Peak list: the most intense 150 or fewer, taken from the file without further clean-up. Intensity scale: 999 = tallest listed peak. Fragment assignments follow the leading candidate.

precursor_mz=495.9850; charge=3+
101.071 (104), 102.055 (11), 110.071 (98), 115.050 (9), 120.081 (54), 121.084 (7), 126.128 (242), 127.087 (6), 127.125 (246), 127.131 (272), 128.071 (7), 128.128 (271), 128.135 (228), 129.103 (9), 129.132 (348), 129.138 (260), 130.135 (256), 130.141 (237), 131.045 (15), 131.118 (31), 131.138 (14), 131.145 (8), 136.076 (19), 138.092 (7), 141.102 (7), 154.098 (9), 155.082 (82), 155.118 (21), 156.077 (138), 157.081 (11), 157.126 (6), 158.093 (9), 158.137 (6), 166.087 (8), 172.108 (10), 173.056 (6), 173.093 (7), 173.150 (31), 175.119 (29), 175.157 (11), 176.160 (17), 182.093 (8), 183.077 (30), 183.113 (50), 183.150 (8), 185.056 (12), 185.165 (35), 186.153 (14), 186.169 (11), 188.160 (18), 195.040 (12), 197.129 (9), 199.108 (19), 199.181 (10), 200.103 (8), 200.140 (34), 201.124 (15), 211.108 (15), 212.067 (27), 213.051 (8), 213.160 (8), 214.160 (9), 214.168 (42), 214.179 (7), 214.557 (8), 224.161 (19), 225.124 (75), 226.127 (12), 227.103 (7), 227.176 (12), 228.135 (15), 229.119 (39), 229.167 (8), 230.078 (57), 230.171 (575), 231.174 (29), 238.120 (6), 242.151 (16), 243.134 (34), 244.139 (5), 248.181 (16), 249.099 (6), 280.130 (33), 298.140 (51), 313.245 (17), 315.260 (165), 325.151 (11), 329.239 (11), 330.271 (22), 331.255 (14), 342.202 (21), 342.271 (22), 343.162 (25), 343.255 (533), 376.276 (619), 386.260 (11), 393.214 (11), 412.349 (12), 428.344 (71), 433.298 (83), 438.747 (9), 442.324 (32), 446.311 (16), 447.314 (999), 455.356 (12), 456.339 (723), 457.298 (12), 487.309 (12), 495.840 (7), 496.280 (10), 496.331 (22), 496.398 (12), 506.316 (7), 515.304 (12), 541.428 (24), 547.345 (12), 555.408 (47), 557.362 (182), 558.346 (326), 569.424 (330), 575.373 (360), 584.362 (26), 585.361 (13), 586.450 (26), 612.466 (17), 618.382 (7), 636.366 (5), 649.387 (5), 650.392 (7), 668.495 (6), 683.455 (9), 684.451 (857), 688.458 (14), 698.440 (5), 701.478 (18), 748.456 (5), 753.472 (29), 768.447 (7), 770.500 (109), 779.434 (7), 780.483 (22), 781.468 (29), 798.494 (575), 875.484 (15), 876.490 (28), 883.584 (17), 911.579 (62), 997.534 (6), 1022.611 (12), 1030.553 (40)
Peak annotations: y1 376.276 | y2 447.314 | y2^2+ 224.161 | y3 575.373 | y4 688.458 | b1 343.255 | b2 456.339 | b3 569.424 | b4 684.451 | b5 798.494 | b6 911.579 | y3-H2O 557.362 | y3-NH3 558.346 | b5-H2O 780.483 | b5-NH3 781.468 | b7-NH3 1022.611 | a1 315.260 | a2 428.344 | a3 541.428 | a5 770.500 | a6 883.584 | internal QA-CO 172.108 | internal IL-CO 199.181 | internal QA 200.103 | internal NL-CO 200.140 | internal LD-CO 201.124 | internal IL 227.176 | internal NL 228.135 | internal LD 229.119 | internal DN 230.078 | internal LQ 242.151 | internal ILD 342.202 | internal LDN 343.162 | Imm-Q 101.071 | cleaved tag 230.171 | tag reporter 126.128 | tag reporter 127.125 | tag reporter 127.131 | tag reporter 128.128 | tag reporter 128.135 | tag reporter 129.132 | tag reporter 129.138 | tag reporter 130.135 | tag reporter 130.141 | tag reporter 131.138 | tag reporter 131.145 | cleaved tag isotope 231.174
Top candidate: (tmt)-IILDNLQAK(tmt) (confidence 0.99)
PTMs: a TMT 6/10/11-plex tag on the N-terminus and a TMT 6/10/11-plex tag on K9
Calculated mass: 1484.9332 Da
Error: -0.0 ppm
Matched intensity: 83%
Bond coverage: 8 of 8
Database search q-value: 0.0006
Protein: von Willebrand factor A domain-containing protein 8 (VWA8, A3KMH1)
Organism: Homo sapiens
Measured neutral mass: 1484.933 Da
Residues whose order the peaks leave open: none

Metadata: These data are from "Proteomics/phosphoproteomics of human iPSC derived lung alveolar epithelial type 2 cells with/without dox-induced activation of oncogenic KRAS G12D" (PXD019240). This sample is of Homo sapiens origin. Recorded for this sample: strain: iPSC line with NKX2-1 GFP and SFTPC tdTomato reporters; material: iPSC-derived alveolar epithelial type 2 cells; genotype: doxycycline-inducible KRAS G12D in AAVS1; extract: whole proteome; tmt mix: doxycycline vs vehicle. The digest was prepared with trypsin. Acquisition was done on Q Exactive HF-X. Fragments with a clear isotope pattern were recalculated as singly charged ions.